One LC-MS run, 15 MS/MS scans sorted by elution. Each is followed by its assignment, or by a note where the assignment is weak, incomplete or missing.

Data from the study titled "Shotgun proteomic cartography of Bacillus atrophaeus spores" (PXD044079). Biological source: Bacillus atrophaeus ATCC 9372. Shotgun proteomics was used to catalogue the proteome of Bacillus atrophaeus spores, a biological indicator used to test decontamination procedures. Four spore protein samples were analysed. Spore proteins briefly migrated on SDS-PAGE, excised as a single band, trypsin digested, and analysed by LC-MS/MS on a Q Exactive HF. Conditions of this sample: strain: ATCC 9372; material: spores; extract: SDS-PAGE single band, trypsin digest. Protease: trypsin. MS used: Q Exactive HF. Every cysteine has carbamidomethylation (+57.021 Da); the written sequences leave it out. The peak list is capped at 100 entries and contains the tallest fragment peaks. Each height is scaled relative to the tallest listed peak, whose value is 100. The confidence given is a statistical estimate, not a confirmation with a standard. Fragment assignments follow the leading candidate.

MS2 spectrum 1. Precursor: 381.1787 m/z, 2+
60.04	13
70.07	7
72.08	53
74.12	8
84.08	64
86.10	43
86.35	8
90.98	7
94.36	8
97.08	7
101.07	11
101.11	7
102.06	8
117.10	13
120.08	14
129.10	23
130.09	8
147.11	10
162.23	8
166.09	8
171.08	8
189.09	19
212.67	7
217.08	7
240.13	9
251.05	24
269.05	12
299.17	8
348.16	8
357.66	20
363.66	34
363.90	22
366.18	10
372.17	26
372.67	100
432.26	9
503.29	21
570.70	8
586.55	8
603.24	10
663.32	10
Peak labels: -
Ranked matches: no confident match

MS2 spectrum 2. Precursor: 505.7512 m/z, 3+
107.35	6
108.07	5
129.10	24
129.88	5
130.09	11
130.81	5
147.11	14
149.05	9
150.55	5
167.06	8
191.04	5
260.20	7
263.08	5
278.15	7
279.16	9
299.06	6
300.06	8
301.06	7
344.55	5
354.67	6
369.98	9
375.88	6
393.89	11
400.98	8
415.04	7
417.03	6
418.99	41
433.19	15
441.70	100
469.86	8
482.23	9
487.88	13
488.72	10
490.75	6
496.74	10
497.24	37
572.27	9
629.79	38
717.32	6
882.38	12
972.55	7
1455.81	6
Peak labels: -
Ranked matches: unassigned

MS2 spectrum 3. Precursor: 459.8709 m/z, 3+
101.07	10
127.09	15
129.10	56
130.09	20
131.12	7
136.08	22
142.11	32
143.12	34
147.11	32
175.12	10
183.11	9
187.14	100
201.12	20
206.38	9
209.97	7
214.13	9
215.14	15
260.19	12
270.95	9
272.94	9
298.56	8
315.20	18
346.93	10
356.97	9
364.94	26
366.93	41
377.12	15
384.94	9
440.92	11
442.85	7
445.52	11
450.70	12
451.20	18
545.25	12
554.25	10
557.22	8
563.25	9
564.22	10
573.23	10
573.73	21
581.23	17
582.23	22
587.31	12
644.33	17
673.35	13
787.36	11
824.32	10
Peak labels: -
Ranked matches: no peptide assigned

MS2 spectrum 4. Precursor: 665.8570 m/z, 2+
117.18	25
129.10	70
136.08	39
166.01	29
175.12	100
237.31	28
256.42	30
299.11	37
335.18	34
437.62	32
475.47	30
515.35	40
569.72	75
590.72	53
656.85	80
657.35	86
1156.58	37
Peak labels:
  175.12 y1+
  515.35 y4+
  656.85 p-H2O++
  657.35 p-NH3++
  1156.58 b10+
Ranked matches: {"KNESLEDALRR": "toss-up, 55%"}

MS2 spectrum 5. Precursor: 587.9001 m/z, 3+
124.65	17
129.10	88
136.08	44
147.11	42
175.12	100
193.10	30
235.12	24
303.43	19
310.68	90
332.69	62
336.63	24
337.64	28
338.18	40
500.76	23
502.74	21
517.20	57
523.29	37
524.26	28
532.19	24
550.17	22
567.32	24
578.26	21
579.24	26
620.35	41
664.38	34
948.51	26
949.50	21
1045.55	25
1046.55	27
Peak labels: -
Ranked matches: unknown

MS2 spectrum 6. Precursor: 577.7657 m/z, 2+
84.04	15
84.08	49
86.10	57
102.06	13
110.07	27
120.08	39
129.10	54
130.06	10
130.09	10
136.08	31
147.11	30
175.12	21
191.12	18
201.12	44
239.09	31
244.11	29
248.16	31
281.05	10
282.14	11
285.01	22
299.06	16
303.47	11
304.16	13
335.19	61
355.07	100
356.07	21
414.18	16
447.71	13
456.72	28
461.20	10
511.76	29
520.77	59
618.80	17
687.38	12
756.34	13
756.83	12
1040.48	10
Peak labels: -
Ranked matches: not identified

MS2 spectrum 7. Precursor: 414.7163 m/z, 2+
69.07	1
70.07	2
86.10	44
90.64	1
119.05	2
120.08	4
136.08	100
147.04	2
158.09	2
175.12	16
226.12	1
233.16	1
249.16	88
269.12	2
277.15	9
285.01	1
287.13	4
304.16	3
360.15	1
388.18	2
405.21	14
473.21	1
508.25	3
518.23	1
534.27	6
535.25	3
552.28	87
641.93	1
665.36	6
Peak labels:
  120.08 imm. F
  136.08 imm. Y
  277.15 y2-NH3+
  518.23 b5-NH3+
  535.25 b5+
  665.36 y6+
Ranked matches: {"YGGEKFK": "long shot, 30%"}

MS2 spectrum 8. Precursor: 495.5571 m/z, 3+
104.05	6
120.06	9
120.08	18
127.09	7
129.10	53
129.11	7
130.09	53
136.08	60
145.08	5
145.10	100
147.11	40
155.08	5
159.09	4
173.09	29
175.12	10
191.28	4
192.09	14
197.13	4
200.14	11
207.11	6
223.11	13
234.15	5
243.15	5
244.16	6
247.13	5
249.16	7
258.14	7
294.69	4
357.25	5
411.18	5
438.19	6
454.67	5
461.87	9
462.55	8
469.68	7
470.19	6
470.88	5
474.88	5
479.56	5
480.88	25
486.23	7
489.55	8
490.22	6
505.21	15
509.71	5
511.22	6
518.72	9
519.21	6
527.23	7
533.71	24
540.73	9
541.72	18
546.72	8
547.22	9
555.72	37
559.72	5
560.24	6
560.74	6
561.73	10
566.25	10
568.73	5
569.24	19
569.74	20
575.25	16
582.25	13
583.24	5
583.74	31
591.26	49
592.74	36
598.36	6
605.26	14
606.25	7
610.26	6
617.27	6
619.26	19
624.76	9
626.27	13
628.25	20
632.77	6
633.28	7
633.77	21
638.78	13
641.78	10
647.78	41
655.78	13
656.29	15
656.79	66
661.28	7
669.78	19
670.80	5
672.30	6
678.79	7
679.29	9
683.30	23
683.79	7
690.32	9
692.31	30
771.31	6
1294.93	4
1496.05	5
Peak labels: -
Ranked matches: unknown

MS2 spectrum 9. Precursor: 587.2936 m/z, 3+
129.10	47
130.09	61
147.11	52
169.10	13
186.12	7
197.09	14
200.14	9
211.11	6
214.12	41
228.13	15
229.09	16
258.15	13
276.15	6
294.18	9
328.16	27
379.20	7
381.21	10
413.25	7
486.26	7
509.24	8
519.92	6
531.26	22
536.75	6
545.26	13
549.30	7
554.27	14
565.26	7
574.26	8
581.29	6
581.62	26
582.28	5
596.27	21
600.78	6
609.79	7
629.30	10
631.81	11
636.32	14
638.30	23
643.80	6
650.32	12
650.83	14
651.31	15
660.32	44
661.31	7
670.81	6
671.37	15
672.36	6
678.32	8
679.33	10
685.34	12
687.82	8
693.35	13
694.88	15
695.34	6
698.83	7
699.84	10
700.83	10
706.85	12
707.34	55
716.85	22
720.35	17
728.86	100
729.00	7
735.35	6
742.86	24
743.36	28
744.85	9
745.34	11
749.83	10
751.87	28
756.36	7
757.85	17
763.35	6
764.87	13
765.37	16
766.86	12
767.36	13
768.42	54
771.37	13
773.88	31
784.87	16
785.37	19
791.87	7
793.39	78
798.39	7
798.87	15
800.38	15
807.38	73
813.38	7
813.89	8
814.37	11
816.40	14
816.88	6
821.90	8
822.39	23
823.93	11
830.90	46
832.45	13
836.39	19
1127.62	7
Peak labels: -
Ranked matches: no confident match

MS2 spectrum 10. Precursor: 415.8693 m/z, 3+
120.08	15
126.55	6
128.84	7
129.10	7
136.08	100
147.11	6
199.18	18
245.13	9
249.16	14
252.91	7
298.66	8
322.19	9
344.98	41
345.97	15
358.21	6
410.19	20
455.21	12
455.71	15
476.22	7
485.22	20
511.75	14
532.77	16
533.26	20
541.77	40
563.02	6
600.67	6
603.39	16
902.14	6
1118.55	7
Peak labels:
  129.10 y1-H2O+
  136.08 imm. Y
  147.11 y1+
  249.16 a2+
  410.19 p-NH3+++
  476.22 y7-H2O++
  485.22 y7++
  532.77 y8-H2O++
  533.26 y8-NH3++
  541.77 y8++
Ranked matches: {"YIQRYMDEK": "likely, 70%"}

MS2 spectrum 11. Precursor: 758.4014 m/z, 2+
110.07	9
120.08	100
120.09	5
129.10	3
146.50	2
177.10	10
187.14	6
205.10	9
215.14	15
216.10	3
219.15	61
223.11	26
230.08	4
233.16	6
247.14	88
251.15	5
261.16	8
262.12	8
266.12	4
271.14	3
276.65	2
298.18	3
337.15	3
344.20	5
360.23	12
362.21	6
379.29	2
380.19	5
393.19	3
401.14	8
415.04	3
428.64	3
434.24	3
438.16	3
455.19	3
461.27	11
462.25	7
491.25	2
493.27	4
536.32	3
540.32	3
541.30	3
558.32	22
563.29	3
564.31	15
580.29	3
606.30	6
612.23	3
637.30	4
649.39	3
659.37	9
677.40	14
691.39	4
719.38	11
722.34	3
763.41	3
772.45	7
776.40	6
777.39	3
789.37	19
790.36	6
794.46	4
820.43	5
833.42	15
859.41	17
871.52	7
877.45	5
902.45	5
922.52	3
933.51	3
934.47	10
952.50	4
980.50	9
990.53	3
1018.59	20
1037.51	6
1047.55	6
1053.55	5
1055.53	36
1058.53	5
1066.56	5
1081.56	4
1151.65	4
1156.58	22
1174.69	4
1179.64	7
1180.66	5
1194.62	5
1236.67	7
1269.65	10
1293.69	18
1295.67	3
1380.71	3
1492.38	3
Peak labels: -
Ranked matches: unknown

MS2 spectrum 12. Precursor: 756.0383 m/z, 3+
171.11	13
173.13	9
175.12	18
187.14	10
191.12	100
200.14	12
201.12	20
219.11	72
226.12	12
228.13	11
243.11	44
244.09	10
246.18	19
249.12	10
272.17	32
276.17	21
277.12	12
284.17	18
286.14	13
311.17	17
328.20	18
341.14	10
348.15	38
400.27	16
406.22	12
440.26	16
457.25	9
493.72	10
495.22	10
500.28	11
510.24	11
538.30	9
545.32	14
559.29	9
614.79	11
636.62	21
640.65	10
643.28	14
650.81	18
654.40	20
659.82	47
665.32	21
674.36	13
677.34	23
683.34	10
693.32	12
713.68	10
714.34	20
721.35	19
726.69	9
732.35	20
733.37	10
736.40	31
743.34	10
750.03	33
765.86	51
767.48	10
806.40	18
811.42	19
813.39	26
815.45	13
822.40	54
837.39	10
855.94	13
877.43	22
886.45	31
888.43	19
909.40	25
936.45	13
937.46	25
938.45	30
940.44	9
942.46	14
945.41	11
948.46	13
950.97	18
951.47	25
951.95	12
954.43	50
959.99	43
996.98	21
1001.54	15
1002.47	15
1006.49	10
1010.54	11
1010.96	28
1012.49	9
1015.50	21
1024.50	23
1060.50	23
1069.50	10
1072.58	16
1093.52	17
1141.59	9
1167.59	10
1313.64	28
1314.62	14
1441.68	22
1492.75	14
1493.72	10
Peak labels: -
Ranked matches: not identified

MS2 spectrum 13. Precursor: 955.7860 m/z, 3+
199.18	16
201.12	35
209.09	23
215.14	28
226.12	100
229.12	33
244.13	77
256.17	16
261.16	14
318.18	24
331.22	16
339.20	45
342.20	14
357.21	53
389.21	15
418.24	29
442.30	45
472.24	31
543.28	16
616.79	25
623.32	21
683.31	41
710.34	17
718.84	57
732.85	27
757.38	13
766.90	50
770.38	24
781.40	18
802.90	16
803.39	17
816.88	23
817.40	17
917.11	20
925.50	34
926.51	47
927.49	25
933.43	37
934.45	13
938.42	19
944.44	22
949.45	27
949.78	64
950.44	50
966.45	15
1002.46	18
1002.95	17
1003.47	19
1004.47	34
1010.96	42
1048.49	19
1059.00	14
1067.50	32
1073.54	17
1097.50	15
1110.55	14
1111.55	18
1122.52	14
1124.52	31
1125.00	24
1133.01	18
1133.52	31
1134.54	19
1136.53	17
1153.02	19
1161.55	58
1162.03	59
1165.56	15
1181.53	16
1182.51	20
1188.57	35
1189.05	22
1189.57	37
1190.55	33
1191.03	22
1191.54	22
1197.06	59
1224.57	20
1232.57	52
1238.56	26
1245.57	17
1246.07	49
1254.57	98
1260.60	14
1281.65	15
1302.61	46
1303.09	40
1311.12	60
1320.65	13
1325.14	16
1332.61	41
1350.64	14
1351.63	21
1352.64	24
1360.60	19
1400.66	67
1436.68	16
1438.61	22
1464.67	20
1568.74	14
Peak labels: -
Ranked matches: unknown

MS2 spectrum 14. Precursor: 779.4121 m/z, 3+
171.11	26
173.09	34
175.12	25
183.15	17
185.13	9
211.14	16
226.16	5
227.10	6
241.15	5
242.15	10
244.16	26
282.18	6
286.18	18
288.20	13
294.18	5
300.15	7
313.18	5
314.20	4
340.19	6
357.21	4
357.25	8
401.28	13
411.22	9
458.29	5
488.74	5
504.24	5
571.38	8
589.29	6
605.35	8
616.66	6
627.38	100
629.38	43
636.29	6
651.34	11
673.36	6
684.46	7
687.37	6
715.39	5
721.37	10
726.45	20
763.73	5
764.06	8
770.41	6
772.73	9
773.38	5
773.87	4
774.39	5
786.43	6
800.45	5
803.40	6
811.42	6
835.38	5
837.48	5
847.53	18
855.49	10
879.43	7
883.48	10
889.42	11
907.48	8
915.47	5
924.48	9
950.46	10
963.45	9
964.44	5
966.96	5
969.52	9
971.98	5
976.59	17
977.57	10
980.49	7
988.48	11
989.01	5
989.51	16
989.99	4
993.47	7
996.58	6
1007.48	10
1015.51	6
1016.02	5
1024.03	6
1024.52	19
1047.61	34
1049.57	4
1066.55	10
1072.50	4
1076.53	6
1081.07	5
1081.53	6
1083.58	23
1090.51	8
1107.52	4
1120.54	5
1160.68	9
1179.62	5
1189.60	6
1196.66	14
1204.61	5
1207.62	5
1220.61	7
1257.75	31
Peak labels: -
Ranked matches: unidentified

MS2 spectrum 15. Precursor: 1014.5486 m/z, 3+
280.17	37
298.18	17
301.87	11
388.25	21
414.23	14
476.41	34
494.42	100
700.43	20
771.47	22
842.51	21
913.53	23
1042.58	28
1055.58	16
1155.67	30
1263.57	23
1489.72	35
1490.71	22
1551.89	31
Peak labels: -
Ranked matches: unidentified
A peptide near this m/z would explain some peaks: IGMTQVFAENGDLIPVTVIEAAANVVLQK (3+, m/z 1014.21): y3+ 388.25, y6+ 700.43, y7+ 771.47, y8+ 842.51, y11+ 1155.67, b12+ 1263.57